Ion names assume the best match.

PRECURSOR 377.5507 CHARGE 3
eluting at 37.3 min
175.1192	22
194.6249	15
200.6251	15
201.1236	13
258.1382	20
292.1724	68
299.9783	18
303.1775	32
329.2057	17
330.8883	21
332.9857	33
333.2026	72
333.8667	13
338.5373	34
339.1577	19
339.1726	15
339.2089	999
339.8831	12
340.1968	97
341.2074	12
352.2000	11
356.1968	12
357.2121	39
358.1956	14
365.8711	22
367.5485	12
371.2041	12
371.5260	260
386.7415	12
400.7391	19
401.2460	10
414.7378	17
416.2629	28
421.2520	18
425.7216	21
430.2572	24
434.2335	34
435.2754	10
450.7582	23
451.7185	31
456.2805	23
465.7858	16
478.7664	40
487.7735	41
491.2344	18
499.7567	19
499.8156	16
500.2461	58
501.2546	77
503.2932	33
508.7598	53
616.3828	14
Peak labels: 175.1192 y1+ +R; 303.1775 y2+ +Q; 416.2629 y3+ +I; 503.2932 y4+ +S; 616.3828 y5+ +L; 386.7415 y6++ +R; 339.2089 y8+++ +SR; 258.1382 b4++; 358.1956 b6++ +LS; 414.7378 b7++ +I; 478.7664 b8++ +Q; 456.2805 y7-NH3++
Putative peptide: DSRRLSIQR
Confidence: fairly confident
Close rivals: none
Modified residues: none
Elemental formula: C45H83N19O15
Calculated mass: 1129.6316 Da
Intensity explained: 49%
Order not fixed by the main ion series: S2-R3

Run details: The specimen is from Homo sapiens. Conditions of this sample: material: peripheral blood mononuclear cells; clinical group: acute myeloid leukemia; extract: HLA-bound peptides (immunoprecipitation). Keep in mind that nobody digested this sample with a protease before measuring it. Precursors were fragmented using CID.